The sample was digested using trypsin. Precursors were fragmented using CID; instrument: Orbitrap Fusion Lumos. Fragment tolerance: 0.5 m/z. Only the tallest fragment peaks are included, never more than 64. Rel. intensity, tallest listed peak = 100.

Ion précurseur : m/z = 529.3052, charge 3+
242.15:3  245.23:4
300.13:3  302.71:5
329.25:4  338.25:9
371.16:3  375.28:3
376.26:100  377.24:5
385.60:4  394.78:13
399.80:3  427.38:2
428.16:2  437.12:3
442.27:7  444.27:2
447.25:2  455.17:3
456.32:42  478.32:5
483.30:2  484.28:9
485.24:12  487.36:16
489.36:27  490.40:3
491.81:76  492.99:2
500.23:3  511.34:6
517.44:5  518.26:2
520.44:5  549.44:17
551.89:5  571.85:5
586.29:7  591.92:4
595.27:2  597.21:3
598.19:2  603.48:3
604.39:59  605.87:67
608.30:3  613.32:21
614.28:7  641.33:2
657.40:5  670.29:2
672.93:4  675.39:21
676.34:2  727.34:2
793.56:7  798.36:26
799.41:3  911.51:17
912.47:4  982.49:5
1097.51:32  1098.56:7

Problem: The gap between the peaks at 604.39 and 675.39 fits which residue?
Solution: The step is 71.00; alanine (A) has residue mass 71.04 and matches it.

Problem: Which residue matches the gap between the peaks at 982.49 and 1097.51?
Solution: A gap of 115.02 fits aspartate (D), residue mass 115.03.

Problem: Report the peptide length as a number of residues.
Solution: The peptide has 12 residues.

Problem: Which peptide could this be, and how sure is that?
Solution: LQELEGQIADLK(tmt)
Confidence: 0.99

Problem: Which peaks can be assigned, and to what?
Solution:
- b2, 242.15
- y2^2+, 245.23
- y3^2+, 302.71
- y4^2+, 338.25
- b3, 371.16
- y1, 376.26
- y1 iso1, 377.24
- y5^2+, 394.78
- b7^2+, 399.80
- b8-H2O^2+, 447.25
- b8^2+, 456.32
- b4, 484.28
- y7^2+, 487.36
- y2, 489.36
- y2 iso1, 490.40
- b9^2+, 491.81
- b10^2+, 549.44
- y8^2+, 551.89
- y3, 604.39
- b11^2+, 605.87
- y9^2+, 608.30
- b5, 613.32
- b5 iso1, 614.28
- y4-H2O, 657.40
- b6, 670.29
- y10^2+, 672.93
- y4, 675.39
- y4 iso1, 676.34
- b7, 798.36
- b7 iso1, 799.41
- b8, 911.51
- b8 iso1, 912.47
- b9, 982.49
- b10, 1097.51
- b10 iso1, 1098.56

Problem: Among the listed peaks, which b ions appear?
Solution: b2, b3, b4, b5, b6, b7, b8, b9, b10 and b11.

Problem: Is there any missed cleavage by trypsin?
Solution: None.